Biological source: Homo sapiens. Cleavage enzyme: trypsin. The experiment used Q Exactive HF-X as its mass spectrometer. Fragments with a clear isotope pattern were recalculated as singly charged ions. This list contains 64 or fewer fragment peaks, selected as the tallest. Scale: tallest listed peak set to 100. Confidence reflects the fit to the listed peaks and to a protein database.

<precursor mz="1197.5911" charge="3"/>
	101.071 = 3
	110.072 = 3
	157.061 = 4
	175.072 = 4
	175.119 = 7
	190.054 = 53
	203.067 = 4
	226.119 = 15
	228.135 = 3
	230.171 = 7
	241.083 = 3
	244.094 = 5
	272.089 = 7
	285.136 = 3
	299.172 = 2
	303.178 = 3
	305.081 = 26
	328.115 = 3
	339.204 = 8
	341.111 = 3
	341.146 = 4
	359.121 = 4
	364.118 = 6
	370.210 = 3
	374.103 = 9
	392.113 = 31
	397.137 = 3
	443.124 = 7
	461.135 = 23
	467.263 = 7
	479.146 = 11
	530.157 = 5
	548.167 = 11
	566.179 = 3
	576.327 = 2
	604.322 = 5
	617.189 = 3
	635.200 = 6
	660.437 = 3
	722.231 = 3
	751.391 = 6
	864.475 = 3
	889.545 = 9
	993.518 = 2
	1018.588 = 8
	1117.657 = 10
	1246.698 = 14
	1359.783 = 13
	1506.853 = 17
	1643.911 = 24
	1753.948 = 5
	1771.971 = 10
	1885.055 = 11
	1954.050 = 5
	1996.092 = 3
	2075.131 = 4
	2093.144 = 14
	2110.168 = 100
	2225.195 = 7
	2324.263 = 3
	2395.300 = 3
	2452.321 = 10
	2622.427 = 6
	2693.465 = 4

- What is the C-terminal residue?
  Arginine, symbol R.

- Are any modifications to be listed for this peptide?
  Yes, the peptide carries acetylation on the N-terminus, oxidation on M1 and a TMT 6/10/11-plex tag on K29.

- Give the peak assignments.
  101.071 imm. Q; 110.072 imm. H; 157.061 internal-SS-H2O; 175.072 internal-SS; 175.119 y(1); 190.054 b(1); 203.067 internal-DS; 226.119 internal-PQ; 228.135 internal-GLG; 230.171 whole tag; 241.083 b(2)-CH4SO; 285.136 internal-HF; 299.172 internal-AGLG; 303.178 y(2); 305.081 b(2); 328.115 b(3)-CH4SO; 339.204 internal-PQL; 341.146 internal-DPQ; 364.118 a(3); 370.210 internal-QLQ; 374.103 b(3)-H2O; 392.113 b(3); 461.135 b(4)-H2O; 467.263 internal-PQLQ; 479.146 b(4); 548.167 b(5)-H2O; 566.179 b(5); 604.322 internal-PQLQH; 635.200 b(6)-H2O; 660.437 y(3); 722.231 b(7)-H2O; 751.391 internal-PQLQHF; 889.545 y(5); 1018.588 y(6); 1117.657 y(7); 1246.698 y(8); 1359.783 y(9); 1506.853 y(10); 1643.911 y(11); 1753.948 y(12)-H2O; 1771.971 y(12); 1885.055 y(13); 1996.092 y(14)-NH3; 2093.144 y(15)-NH3; 2110.168 y(15); 2225.195 y(16); 2324.263 y(17); 2395.300 y(18); 2452.321 y(19); 2622.427 y(21); 2693.465 y(22)

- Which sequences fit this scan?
  [+42.0106]-M[+15.9949]DSSSSSSAAGLGAVDPQLQHFIEVETQK[+229.1629]QR - 99%

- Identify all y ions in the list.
  y1, y2, y3, y5, y6, y7, y8, y9, y10, y11, y12, y13, y15, y16, y17, y18, y19, y21 and y22.